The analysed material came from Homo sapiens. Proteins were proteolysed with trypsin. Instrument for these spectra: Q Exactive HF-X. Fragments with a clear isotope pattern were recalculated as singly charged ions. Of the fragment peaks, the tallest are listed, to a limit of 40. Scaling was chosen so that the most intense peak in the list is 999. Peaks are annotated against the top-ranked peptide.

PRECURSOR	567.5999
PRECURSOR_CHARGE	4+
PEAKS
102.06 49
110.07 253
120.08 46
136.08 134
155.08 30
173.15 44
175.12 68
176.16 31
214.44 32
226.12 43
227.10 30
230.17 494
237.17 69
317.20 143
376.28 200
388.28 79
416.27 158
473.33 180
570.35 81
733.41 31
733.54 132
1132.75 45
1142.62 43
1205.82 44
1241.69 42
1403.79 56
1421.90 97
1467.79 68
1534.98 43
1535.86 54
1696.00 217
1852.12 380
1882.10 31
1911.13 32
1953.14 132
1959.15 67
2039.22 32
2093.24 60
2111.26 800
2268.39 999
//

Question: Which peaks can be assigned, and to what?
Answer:
230.17  tag ion
1852.12  y10
376.28  y1
416.27  b2
317.20  b1
136.08  Imm-Y
733.54  y2
1421.90  y6
570.35  b4
388.28  a2
102.06  Imm-E
1205.82  y4
1534.98  y7
733.41  b5

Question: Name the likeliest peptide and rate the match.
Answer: [+229.1629]-SVPGYLSEK[+229.1629]DK[+229.1629]K[+229.1629]
Conf.: 99%
Runners-up: none in contention

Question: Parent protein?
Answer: Ankyrin repeat domain-containing protein 11 (ANKRD11, Q6UB99), residues 929 to 940.

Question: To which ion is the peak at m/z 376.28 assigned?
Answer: That's y1 at m/z 376.28, in other words the last residue (K), charge 1+.

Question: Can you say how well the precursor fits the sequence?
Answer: Calculated m/z: 567.6000; error: -0.1 ppm.

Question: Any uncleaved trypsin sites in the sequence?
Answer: 2; cleavage was missed after K9 and K11.